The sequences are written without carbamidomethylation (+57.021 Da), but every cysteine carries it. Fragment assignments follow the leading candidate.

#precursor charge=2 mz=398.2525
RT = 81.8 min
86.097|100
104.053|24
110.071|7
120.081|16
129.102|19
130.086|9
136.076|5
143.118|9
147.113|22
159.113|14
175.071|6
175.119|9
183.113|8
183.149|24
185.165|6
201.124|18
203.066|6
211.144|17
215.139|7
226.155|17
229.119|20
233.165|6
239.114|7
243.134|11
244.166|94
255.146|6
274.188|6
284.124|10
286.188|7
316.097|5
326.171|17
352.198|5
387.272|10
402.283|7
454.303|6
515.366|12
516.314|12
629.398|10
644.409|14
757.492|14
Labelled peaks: 147.113: y1 | 244.166: y2 | 454.303: y4 | 229.119: b2 | 129.102: y1-H2O | 130.086: y1-NH3 | 226.155: y2-H2O | 201.124: a2 | 183.149: LP-CO internal | 211.144: LP internal | 326.171: DLP internal | 86.097: immonium L/I
Best candidate: IDLPIPK
Estimated probability: 99%
Competing matches: none in contention
Mods: none | Formula: C38H66N8O10 | Calculated mass: 794.4902 Da | Precursor error: +0.3 ppm | Explained intensity: 59% | Bonds covered: 4 of 6 | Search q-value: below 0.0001 | Neutral mass: 794.490 Da | Stretches of unproven order: I1-D2, P4-I5
Probably co-isolated: MDSVLELVRK (3+), giving 402.283: y3 | 515.366: y4 | 644.409: y5 | 757.492: y6

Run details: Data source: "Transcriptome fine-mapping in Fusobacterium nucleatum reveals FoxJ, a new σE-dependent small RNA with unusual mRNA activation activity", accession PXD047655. The sample analysed here came from Fusobacterium nucleatum subsp. nucleatum ATCC 23726. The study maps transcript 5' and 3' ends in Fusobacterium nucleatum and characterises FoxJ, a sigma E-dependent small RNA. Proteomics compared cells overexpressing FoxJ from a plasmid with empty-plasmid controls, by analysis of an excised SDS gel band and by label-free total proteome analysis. Proteins were subjected to digestion with trypsin. The peptide ions were fragmented by HCD; the mass spectrometer was Orbitrap Fusion.